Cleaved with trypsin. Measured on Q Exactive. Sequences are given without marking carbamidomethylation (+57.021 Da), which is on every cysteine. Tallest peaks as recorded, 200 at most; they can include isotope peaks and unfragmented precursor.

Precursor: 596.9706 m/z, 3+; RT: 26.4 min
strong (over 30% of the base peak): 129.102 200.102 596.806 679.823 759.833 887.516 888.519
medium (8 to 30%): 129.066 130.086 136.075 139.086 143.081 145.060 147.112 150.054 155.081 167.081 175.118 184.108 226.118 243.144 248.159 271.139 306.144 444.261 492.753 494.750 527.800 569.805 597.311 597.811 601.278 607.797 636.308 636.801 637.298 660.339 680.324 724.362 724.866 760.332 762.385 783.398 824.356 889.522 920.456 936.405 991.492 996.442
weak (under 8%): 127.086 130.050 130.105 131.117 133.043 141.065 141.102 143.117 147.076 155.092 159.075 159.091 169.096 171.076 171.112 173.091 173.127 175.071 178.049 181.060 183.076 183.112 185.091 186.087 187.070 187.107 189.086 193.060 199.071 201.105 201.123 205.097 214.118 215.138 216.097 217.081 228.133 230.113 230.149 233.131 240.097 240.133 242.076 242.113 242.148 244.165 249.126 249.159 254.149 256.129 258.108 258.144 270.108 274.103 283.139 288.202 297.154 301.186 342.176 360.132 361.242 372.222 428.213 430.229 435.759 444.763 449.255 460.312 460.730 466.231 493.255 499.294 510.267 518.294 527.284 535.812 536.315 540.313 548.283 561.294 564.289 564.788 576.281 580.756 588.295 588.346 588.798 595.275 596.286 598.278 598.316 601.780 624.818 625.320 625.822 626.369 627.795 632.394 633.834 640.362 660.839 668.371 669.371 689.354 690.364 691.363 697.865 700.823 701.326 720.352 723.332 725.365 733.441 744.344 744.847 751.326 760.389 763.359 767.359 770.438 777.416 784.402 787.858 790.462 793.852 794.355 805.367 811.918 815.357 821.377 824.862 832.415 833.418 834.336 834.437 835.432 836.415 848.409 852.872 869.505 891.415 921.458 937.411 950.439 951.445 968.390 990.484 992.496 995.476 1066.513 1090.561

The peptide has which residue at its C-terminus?
It is lysine (K).

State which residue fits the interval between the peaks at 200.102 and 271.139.
The difference is 71.037, which corresponds to alanine (A), residue mass 71.037.

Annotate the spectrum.
147.11 = y1; 244.17 = y2; 301.19 = y3; 372.22 = y4; 540.31 = y6; 668.37 = y8; 783.40 = y9; 920.46 = y10; 460.73 = y10++; 991.49 = y11; 1090.56 = y12; 624.82 = y14++; 660.34 = y15++; 724.36 = y17++; 129.07 = b2; 200.10 = b3; 271.14 = b4; 342.18 = b5; 129.10 = y1-H2O; 130.09 = y1-NH3; 494.75 = b13-H2O++; 243.14 = a4; 130.11 = y1-H2O isotope; 201.11 = b3 isotope; 625.32 = y14++ isotope; 625.82 = y14++ 2nd isotope; 660.84 = y15++ isotope; 669.37 = y8 isotope; 724.87 = y17++ isotope; 725.37 = y17++ 2nd isotope; 784.40 = y9 isotope; 921.46 = y10 isotope; 992.50 = y11 isotope

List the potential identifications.
GAAAAGAAGTVAHDGAPAAGPK
Estimated confidence: almost certain

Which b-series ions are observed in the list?
b2, b3, b4 and b5.